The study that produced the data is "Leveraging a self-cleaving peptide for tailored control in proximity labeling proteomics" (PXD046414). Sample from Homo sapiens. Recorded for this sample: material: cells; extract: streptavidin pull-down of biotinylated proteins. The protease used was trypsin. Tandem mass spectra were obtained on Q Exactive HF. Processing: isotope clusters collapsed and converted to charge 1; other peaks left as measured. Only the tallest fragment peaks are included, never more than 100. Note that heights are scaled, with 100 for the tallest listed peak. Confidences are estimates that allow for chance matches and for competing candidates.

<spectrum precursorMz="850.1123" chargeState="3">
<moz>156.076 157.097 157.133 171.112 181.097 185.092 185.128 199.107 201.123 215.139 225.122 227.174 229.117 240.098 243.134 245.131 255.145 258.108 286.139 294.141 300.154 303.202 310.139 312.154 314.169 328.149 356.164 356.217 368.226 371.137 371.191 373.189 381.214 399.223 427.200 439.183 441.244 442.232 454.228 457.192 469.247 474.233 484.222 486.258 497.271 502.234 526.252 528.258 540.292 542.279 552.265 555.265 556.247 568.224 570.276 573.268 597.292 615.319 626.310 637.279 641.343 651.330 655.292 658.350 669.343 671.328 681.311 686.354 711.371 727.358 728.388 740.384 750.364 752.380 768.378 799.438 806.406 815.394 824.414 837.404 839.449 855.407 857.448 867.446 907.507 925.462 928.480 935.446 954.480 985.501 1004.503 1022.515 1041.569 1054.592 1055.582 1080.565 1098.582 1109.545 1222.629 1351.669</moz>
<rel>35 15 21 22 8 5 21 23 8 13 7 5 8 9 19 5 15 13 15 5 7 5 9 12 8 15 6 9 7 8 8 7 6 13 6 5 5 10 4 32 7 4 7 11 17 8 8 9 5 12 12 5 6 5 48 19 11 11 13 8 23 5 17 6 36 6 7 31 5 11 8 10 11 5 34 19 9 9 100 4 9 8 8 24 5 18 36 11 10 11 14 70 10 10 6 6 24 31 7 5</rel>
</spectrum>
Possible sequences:
- ALEQMLLELGVELSPTPTEELVH, confident, 99%
Chemical formula: C113H186N26O38S
Precursor mass error: +0.3 ppm
Share of listed intensity explained: 71%
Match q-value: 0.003
Protein match: DNA methyltransferase 1-associated protein 1 (DMAP1, Q9NPF5)
Location: 340-362
Measured neutral mass: 2547.315 Da
Specificity: one end was not made by the enzyme
Residues the ladder does not order: A1-L2
Fragment annotation: 156.08 [y1] | 157.10 [GV internal] | 157.13 [a2] | 171.11 [LG internal] | 181.10 [PT-H2O internal] | 185.09 [SP internal] | 185.13 [b2] | 199.11 [PT internal] | 201.12 [LS internal] | 215.14 [LE-CO internal] | 225.12 [LE-H2O internal] | 227.17 [LL internal] | 229.12 [VE internal] | 240.10 [EQ-H2O internal] | 243.13 [LE internal] | 245.13 [ML internal] | 255.15 [y2] | 258.11 [EQ internal] | 286.14 [GVE internal] | 300.15 [ELG internal] | 310.14 [PTE-H2O internal] | 314.17 [b3] | 328.15 [PTE internal] | 356.22 [LLE internal] | 368.23 [y3] | 371.19 [LEQ internal] | 373.19 [QML internal] | 399.22 [ELGV internal] | 442.23 [b4] | 454.23 [y8-H2O++] | 457.19 [PTEE internal] | 497.27 [y4] | 502.23 [LEQM internal] | 526.25 [PTPTE internal] | 555.27 [b5-H2O] | 556.25 [b5-NH3] | 570.28 [PTEEL internal] | 573.27 [b5] | 626.31 [y5] | 655.29 [PTPTEE internal] | 669.34 [PTEELV internal] | 686.35 [b6] | 727.36 [y6] | 799.44 [b7] | 806.41 [y7-H2O] | 824.41 [y7] | 925.46 [y8] | 928.48 [b8] | 1004.50 [y9-H2O] | 1022.52 [y9] | 1041.57 [b9] | 1080.57 [b10-H2O] | 1098.58 [b10] | 1109.55 [y10] | 1222.63 [y11] | 1351.67 [y12]